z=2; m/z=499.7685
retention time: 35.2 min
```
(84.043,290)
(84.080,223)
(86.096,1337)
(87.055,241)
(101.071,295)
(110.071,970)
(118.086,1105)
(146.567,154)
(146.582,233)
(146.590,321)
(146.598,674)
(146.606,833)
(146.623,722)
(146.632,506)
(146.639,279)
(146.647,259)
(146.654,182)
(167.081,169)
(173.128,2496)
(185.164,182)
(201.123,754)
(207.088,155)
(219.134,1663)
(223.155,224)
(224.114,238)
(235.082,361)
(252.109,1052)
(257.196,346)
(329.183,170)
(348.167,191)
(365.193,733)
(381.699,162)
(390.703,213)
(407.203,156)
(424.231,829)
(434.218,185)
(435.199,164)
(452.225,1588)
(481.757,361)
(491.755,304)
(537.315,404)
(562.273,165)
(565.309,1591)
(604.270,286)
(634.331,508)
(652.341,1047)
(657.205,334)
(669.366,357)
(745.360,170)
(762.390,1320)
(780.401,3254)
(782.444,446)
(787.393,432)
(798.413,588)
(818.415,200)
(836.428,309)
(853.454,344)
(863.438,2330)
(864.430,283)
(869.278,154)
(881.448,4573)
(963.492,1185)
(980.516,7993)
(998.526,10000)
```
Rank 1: SINHISQTV (secure)
Mods: none
Elemental formula: C42H71N13O15
Theoretical neutral mass: 997.5193 Da
Error: +3.2 ppm
Bond coverage: 6 of 8
Residues the ladder does not order: S1-I2, N3-H4
Peak identities: 998.53 precursor, 881.45 b(8), 780.40 b(7), 173.13 a(2), 863.44 b(8)-H2O, 219.13 y(2), 565.31 b(5), 452.23 b(4), 86.10 Imm-L/I, 762.39 b(7)-H2O, 118.09 y(1), 252.11 internal NH, 652.34 b(6), 110.07 Imm-H, 424.23 a(4), 201.12 b(2), 365.19 internal INH, 798.41 y(7), 634.33 b(6)-H2O, 537.32 a(5), 853.45 a(8), 101.07 Imm-Q, 87.06 Imm-N, 224.11 internal NH-CO, 390.70 b(7)(2+), 329.18 y(3)-H2O, 435.20 b(4)-NH3, 381.70 b(7)-H2O(2+)

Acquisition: The sample material stems from Homo sapiens. Sample details: run type: fraction series; strain: SK-N-MC expressing HLA-A*02:01; material: cells; health: Ewing sarcoma; treatment: untreated; extract: HLA class I peptides (bb7.2 immunoprecipitation); fraction: 3. Protease digestion: not performed. The instrument used was Orbitrap Fusion.